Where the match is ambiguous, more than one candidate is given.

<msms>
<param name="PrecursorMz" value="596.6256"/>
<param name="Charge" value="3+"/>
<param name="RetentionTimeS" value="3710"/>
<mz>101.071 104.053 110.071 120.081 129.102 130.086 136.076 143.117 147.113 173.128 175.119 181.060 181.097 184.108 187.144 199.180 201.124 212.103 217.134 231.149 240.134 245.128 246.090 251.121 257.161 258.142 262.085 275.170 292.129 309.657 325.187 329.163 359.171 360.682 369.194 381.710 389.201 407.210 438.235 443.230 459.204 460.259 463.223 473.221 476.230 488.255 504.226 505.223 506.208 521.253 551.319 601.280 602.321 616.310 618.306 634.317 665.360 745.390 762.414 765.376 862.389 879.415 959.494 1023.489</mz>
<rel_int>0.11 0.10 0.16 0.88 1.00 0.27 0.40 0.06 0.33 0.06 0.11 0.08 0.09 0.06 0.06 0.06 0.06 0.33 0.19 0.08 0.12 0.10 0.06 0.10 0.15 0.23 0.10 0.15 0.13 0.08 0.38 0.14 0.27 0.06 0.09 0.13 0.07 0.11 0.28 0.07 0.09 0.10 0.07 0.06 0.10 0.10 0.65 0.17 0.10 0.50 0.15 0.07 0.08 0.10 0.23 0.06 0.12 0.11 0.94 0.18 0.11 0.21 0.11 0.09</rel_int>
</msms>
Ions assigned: 147.113 = y1, 275.170 = y2, 438.235 = y3, 551.319 = y4, 665.360 = y5, 762.414 = y6, 381.710 = y6++, 1023.489 = y8, 407.210 = b3, 521.253 = b4, 618.306 = b5, 309.657 = b5++, 765.376 = b6, 879.415 = b7, 129.102 = y1-H2O, 130.086 = y1-NH3, 257.161 = y2-H2O, 258.142 = y2-NH3, 745.390 = y6-NH3, 959.494 = y8-CH4SO, 389.201 = b3-H2O, 504.226 = b4-NH3, 601.280 = b5-NH3, 862.389 = b7-NH3, 184.108 = int. NP-CO, 212.103 = int. NP, 217.134 = int. PF-CO, 245.128 = int. PF, 246.090 = int. MN, 262.085 = int. NM[+15.9949], 292.129 = int. YQ, 325.187 = int. PNL, 359.171 = int. NPF, 506.208 = int. PFNM[+15.9949], 616.310 = int. PNLYQ, 101.071 = immonium Q, 104.053 = immonium M, 120.081 = immonium F, 136.076 = immonium Y
Proposed peptide: KFMNPFNM[+15.9949]PNLYQK (99%)
Elemental formula: C82H122N20O21S2
Calculated mass: 1786.8535 Da
Explained intensity: 81%
Taxon: Homo sapiens
Measured neutral mass: 1786.855 Da

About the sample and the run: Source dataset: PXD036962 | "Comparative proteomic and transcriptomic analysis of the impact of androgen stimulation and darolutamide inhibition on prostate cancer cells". Taxonomy: Homo sapiens. Experimental condition: strain: VCaP; material: prostate cancer cell line. Digestion of the proteins employed trypsin. MS2 spectra: HCD, acquired on Q Exactive Plus.